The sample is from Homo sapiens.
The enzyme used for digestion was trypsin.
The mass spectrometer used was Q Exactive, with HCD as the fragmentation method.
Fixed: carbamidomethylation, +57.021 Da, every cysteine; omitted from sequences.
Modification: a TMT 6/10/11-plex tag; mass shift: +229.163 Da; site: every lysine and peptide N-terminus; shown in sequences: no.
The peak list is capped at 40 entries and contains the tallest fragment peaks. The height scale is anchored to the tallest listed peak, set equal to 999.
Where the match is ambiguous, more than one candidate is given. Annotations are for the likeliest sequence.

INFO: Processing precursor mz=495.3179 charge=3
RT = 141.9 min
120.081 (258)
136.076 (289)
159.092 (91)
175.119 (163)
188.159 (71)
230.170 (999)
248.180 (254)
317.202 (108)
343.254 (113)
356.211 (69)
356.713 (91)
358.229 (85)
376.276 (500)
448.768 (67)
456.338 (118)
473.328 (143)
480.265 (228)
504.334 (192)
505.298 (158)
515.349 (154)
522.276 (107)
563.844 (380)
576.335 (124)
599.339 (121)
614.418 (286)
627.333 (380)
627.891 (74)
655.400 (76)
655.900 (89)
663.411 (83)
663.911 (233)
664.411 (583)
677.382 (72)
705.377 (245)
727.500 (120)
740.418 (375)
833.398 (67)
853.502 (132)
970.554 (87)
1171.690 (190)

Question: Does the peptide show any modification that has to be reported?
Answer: None.

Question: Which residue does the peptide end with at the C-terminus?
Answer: That is lysine (K).

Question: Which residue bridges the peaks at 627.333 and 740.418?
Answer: The gap is 113.085, which matches leucine or isoleucine (L/I), residue mass 113.084.

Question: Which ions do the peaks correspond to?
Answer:
- y1 +K, 376.276
- b1 +S, 317.202
- b2 +Y, 480.265
- b3 +F, 627.333
- b4 +L, 740.418
- b5 +I, 853.502
- y2-NH3, 515.349
- y3-NH3, 614.418
- y4-NH3, 727.500
- a3, 599.339
- F immonium, 120.081
- Y immonium, 136.076
- tag ion, 230.170

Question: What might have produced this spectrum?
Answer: {"SYFLIVRK": "very strong, 99%"}

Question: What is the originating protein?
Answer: Dynamin-1-like protein (DNM1L, O00429), residues 653 to 660.